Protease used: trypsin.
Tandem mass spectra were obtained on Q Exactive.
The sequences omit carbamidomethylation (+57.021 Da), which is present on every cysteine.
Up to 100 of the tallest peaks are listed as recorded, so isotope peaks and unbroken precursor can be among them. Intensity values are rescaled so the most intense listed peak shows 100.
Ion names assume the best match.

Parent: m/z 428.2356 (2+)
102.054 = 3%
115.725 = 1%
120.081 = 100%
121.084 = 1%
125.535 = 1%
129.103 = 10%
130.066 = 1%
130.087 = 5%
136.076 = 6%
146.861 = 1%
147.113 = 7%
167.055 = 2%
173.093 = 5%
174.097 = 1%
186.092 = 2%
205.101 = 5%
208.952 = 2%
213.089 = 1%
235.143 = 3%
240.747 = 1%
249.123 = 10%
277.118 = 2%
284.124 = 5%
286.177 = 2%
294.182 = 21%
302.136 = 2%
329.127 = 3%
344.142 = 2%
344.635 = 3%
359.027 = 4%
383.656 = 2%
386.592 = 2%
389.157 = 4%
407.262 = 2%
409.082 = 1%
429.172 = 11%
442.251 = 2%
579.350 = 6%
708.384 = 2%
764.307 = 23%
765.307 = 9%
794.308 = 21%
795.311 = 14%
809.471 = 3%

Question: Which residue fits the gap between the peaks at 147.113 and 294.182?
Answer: That is a gap of 147.069, so it matches phenylalanine (F) (residue mass 147.068).

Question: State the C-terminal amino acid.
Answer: K, that is, lysine.

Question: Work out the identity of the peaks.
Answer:
147.113 y1
294.182 y2
407.262 y3
579.350 y5
708.384 y6
277.118 b2
129.103 y1-H2O
130.087 y1-NH3
249.123 a2
173.093 internal-TA
284.124 internal-ETA-H2O
286.177 internal-TAI
302.136 internal-ETA
102.054 Imm-E
120.081 Imm-F
121.084 Imm-F 13C
174.097 internal-TA 13C

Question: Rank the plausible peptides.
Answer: FETAIFK - 0.98

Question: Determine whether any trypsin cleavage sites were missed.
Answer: Missed sites: 0.

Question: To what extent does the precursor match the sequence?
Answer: By calculation the m/z is 428.2342, which means an error of +3.3 ppm.

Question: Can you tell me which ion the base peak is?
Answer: m/z 120.081 is due to Imm-F, that is, the immonium ion of phenylalanine.

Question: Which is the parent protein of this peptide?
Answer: ABC transporter substrate-binding protein PnrA-like domain-containing protein (HMPREF9195_00118, A0AA87THL6, Treponema medium), residues 106 to 112.